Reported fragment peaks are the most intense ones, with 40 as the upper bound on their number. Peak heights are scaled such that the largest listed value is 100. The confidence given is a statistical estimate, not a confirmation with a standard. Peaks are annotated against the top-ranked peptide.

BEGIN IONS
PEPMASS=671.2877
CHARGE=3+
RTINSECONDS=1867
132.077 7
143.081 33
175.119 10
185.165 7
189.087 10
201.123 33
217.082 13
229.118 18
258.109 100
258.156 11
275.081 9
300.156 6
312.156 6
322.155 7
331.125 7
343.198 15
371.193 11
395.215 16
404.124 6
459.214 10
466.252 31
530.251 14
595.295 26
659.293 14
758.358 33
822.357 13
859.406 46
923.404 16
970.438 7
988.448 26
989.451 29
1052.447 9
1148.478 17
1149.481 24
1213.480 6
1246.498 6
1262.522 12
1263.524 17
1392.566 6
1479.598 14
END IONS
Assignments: y1 +R at 175.119 | y2 +M[Oxidation] at 322.155 | y3 +H at 459.214 | y4 +A at 530.251 | y5 +E at 659.293 | y6 +Y at 822.357 | y7 +T at 923.404 | y8 +E at 1052.447 | b2 +AA at 143.081 | b3 +D at 258.109 | b4 +L at 371.193 | y2-CH4SO at 258.156 | y3-CH4SO at 395.215 | y4-CH4SO at 466.252 | y5-CH4SO at 595.295 | y6-CH4SO at 758.358 | y7-CH4SO at 859.406 | y8-CH4SO at 988.448 | y9-CH4SO at 1148.478 | y10-CH4SO at 1262.522 | a4 at 343.198 | int(ADL) at 300.156 | int(SEN) at 331.125 | int(ENC[Carbamidomethyl]) at 404.124 | y8-CH4SO+i at 989.451 | y10-CH4SO+i at 1263.524
Assignment: AADLVSENC[Carbamidomethyl]ETYEAHM[Oxidation]R
Confidence in the match: firm, 99%
Theoretical neutral mass: 2010.8411 Da
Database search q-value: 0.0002
From protein: Selenocysteine lyase (Scly, Q9JLI6)
Observed mass: 2010.841 Da
Residues whose order the peaks leave open: V5-C9

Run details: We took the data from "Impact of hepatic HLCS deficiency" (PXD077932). In terms of species, the sample is from Mus musculus. Sample details: run type: fraction series; material: liver; genotype: Hlcs floxed; time: 24 h fasted; tmt mix: eGFP-injected control and iCre-injected Hlcs liver knockout; fraction: 10. Proteins were cut into peptides with trypsin. Acquisition details: instrument Orbitrap Fusion Lumos, fragmentation HCD.